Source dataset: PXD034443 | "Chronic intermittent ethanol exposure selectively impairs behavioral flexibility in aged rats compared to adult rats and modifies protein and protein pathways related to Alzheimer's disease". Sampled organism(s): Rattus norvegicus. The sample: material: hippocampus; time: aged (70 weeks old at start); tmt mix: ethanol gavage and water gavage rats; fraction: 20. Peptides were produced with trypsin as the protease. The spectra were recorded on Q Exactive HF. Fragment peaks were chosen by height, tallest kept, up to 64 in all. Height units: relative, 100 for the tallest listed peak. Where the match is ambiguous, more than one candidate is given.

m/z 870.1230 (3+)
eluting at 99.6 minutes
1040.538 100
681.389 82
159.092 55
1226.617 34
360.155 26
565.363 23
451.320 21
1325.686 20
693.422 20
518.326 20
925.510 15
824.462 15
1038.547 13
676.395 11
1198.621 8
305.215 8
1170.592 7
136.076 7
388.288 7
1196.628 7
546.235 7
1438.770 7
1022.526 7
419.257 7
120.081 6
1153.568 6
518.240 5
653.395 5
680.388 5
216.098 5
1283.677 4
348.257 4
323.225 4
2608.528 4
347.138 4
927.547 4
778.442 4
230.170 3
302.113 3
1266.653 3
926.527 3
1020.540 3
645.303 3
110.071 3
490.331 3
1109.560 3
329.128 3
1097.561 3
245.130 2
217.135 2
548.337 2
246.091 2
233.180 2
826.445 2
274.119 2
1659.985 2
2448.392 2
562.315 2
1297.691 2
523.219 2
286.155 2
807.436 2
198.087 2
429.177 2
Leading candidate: (tmtpro)-NVYPFDWVIMNTMQNK(tmtpro)
Est. probability: 99%
Competing matches: none
Modified residues: a TMTpro tag on the N-terminus and a TMTpro tag on K16
Precursor mass error: -0.1 ppm
Cleavages seen: 13 of 15
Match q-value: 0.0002
Precursor neutral mass: 2607.347 Da
Residues whose order the peaks leave open: M10-T12
Peak annotations:
mz,ion
451.320,y1 +K(tmtpro)
565.363,y2 +N
693.422,y3 +Q
824.462,y4 +M
1170.592,y7 +MNT
1283.677,y8 +I
419.257,b1 +(tmtpro)-N
518.326,b2 +V
681.389,b3 +Y
778.442,b4 +P
925.510,b5 +F
1040.538,b6 +D
1226.617,b7 +W
1325.686,b8 +V
1438.770,b9 +I
548.337,y2-NH3
676.395,y3-NH3
807.436,y4-NH3
1153.568,y7-NH3
1266.653,y8-NH3
1022.526,b6-H2O
490.331,a2
653.395,a3
1198.621,a7
1297.691,a8
198.087,internal NT-H2O
216.098,internal NT
217.135,internal PF-CO
245.130,internal PF
246.091,internal MN
274.119,internal DW-CO
286.155,internal WV
302.113,internal DW
329.128,internal MNT-H2O
347.138,internal MNT
360.155,internal PFD
523.219,internal YPFD
546.235,internal PFDW
645.303,internal PFDWV
120.081,F immonium
136.076,Y immonium
159.092,W immonium
305.215,intact tag